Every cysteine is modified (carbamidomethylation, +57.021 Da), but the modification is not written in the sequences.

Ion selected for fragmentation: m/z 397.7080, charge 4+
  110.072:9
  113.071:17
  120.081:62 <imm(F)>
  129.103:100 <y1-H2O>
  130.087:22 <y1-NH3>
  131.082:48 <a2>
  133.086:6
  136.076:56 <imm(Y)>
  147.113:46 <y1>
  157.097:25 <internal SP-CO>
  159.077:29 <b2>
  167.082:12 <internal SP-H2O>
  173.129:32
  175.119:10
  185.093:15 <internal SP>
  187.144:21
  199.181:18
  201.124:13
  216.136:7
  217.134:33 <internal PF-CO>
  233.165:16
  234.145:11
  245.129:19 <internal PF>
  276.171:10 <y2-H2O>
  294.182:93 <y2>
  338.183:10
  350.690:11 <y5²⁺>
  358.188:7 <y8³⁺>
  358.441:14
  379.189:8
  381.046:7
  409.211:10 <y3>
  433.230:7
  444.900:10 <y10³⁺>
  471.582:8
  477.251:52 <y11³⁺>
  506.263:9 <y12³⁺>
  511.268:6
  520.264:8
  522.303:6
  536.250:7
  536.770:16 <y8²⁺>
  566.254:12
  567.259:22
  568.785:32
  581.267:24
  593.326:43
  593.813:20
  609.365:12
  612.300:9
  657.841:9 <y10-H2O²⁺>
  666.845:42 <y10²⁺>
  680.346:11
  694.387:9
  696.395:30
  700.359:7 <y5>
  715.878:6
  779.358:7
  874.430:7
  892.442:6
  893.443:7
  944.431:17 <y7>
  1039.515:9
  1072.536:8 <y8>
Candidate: ASPFLKDEYKDFK
Certainty: 99%
Mods: none | Formula: C75H110N16O22 | Mass error: +3.0 ppm | Share of listed intensity explained: 60% | Bond coverage: 9 of 12 | Species: Saccharomyces cerevisiae | Neutral mass: 1586.803 Da | Order not shown by the fragments: F4-L5, D7-E8, Y9-K10

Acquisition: This one is from Saccharomyces cerevisiae. Recorded for this sample: treatment: anti-FLAG pull-down (bait Xrn1-FLAG); extract: SDS-PAGE in-gel tryptic digest. Protein digestion was performed with trypsin. Acquired on Q Exactive with HCD.